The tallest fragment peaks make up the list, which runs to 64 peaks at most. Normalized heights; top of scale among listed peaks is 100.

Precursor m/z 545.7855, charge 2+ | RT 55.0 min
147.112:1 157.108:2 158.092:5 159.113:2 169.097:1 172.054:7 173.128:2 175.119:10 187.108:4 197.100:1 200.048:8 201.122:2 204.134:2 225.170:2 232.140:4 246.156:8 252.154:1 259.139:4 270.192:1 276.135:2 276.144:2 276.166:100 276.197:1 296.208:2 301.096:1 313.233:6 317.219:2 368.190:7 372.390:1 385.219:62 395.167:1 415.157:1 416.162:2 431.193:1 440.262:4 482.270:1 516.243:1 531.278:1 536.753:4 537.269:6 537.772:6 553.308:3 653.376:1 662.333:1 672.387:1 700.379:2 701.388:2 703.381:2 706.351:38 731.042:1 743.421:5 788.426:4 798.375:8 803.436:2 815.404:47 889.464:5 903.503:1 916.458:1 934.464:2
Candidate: RLDPAFDTR
Certainty: 0.99
Mods: none
Chemical formula: C47H75N15O15
Mass error: -0.2 ppm
Bond coverage: 8 of 8
Observed mass: 1089.556 Da
Interpreted peaks: 157.108 [y1-H2O]; 158.092 [y1-NH3]; 169.097 [PA internal]; 175.119 [y1]; 259.139 [y2-NH3]; 270.192 [b2]; 276.166 [y2]; 368.190 [b3-NH3]; 385.219 [b3]; 431.193 [DPAF internal]; 482.270 [b4]; 537.269 [precursor-NH3²⁺]; 537.772 [precursor-NH3²⁺ isotope]; 553.308 [b5]; 700.379 [b6]; 706.351 [y6]; 798.375 [b7-NH3]; 815.404 [b7]; 916.458 [b8]; 934.464 [y8]

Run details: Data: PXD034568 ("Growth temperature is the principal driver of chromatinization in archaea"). Proteins were subjected to digestion with trypsin. The measurements used Q Exactive as the mass spectrometer and HCD for fragmentation.